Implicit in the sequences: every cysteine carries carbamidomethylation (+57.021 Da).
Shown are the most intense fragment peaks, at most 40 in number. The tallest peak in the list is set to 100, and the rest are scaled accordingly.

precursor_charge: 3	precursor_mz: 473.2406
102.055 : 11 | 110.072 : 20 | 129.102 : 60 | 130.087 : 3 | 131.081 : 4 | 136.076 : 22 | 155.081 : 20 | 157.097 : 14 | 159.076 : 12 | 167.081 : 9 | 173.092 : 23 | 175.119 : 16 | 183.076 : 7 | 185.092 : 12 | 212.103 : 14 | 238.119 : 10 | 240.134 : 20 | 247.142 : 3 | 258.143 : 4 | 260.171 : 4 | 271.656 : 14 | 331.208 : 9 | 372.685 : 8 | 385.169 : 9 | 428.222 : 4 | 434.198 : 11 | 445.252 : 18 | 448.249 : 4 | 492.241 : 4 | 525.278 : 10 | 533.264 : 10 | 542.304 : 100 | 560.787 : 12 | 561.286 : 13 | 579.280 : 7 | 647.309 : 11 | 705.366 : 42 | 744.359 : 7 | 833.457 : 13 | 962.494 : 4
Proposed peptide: EAPSAEKYPNAAR[Methyl] (0.50) or another sequence or form (0.50)
Neutral mass: 1416.700 Da
Fragment annotation:
y2: 260.171
y3: 331.208
y4: 445.252
y5: 542.304
y5 2+: 271.656
y6: 705.366
y7: 833.457
y8: 962.494
y10 2+: 560.787
b4: 385.169
y4-NH3: 428.222
y5-NH3: 525.278
b2-H2O: 183.076
a1: 102.055
a2: 173.092
SA-CO internal: 131.081
PS-CO internal: 157.097
SA internal: 159.076
PS-H2O internal: 167.081
PS internal: 185.092
PN internal: 212.103
EK-H2O internal: 240.134
EK internal: 258.143
AEKY internal: 492.241
immonium Y: 136.076
y10 2+ isotope: 561.286

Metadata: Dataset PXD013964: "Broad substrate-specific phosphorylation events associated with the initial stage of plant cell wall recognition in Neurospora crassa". Taxonomy: Neurospora crassa. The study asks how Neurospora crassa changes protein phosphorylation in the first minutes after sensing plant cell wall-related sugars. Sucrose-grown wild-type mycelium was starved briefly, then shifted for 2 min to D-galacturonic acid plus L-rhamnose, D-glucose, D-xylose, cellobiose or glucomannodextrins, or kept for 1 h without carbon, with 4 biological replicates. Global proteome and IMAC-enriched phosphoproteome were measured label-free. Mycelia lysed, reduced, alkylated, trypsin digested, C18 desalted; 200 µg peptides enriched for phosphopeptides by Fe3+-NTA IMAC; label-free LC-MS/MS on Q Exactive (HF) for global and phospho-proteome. The sample: strain: FGSC 2489; genotype: wild type; medium: Vogel's salts, pre-grown on 2% sucrose; treatment: glucomannodextrins; dose: 2 mM; time: 2 minute. The peptides come from proteins digested with trypsin.